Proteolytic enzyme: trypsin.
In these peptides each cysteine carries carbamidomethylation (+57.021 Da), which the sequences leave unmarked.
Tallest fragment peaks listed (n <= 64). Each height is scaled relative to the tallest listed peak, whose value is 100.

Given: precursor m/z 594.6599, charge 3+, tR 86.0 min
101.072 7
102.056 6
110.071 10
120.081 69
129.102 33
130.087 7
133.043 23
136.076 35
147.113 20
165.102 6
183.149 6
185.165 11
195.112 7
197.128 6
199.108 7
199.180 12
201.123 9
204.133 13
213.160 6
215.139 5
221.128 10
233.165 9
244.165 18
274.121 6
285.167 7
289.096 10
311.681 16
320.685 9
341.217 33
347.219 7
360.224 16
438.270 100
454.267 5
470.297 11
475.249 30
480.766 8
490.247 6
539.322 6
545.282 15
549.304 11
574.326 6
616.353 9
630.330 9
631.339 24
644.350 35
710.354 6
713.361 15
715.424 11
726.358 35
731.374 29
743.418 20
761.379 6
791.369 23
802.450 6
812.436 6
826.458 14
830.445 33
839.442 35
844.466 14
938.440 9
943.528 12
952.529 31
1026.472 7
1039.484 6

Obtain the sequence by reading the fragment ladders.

The uncharged mass of the precursor at m/z 594.6599 (3+) is 1780.958 Da.

Stepping through the y ions from the C-terminus, beginning from water plus a proton (19.018):
y1 147.113: +128.095 = K
y2 244.165: +97.052 = P
y3 341.217: +97.052 = P
y4 438.270: +97.053 = P
y6 726.358: +288.088 = perhaps C(+57.02) + Q (order unknown)
y7 839.442: +113.084 = L/I
y8 952.529: +113.087 = L/I
From the final y ion to the full peptide (MH+): 829.44 = residues left unassigned

The b series is read from the N-terminus and starts from a proton (1.007):
b? 470.297: +469.290 = residues left unassigned
b? 630.330: +160.033 = C(+57.02)
b? 731.374: +101.044 = T
b? 830.445: +99.071 = V
b? 943.528: +113.083 = L/I

These singly charged ions give only part of the sequence: [469.290]CTVLL[288.088]PPPK. Mass does not tell L from I, so L stands for either.

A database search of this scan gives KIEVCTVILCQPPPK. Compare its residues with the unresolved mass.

Gap 469.290 -> KIEV (469.290)
Gap 288.088 -> C(cam)Q (288.089)
The peptide's calculated mass is 1780.958 Da.

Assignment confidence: 99%
Assigned peaks:
Q immonium: 101.072
E immonium: 102.056
y1-H2O: 129.102
y1-NH3: 130.087
C(cam) immonium: 133.043
y1: 147.113
y2: 244.165
y3: 341.217
y4: 438.270
b4: 470.297
y5-NH3: 549.304
b5: 630.330
b6-H2O: 713.361
y6: 726.358
b6: 731.374
a7: 802.450
b7-H2O: 812.436
b7: 830.445
y7: 839.442
b8: 943.528
y8: 952.529